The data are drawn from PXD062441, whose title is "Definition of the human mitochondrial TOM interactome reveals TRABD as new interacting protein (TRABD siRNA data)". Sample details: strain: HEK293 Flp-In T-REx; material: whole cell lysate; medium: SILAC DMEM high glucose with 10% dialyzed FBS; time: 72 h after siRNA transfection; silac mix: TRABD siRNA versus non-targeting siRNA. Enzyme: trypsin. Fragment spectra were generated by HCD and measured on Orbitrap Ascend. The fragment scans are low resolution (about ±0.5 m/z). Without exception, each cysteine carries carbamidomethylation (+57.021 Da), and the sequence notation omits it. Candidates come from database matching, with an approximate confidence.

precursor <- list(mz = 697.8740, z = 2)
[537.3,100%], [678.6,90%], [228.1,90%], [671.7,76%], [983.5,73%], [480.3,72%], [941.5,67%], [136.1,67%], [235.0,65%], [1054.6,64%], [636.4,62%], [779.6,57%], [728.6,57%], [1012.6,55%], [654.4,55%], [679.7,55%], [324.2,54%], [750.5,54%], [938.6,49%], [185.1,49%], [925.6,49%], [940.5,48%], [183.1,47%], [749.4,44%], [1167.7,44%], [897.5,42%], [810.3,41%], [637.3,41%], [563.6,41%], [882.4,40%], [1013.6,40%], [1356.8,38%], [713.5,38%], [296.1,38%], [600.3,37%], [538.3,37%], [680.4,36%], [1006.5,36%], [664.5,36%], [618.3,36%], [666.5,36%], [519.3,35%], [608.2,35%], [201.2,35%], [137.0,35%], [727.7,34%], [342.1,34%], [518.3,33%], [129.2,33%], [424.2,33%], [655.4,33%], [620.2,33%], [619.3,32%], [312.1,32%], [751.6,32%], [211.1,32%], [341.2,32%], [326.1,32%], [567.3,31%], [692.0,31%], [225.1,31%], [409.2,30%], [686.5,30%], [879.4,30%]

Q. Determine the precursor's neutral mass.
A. From (m/z − 1.00728) × 2 we get 1393.733 Da.

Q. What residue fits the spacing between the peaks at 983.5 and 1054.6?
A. The two peaks differ by 71.1; this matches alanine (A), residue mass 71.0.

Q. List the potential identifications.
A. LNLATECLPLDK[Label:13C(6)15N(2)]
Reliability: confident

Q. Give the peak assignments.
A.
- 228.1: b2
- 983.5: y8
- 480.3: y4
- 1054.6: y9
- 1012.6: b9
- 324.2: b3-NH3
- 1167.7: y10
- 882.4: y7
- 1013.6: b9 iso1
- 211.1: b2-NH3
- 341.2: b3

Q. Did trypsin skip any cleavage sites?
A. Zero missed sites.

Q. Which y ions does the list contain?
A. y4, y7, y8, y9 and y10.

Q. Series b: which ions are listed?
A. b2, b3 and b9.

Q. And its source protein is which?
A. tRNA methyltransferase 10 homolog C (TRMT10C, Q7L0Y3), residues 329 to 340.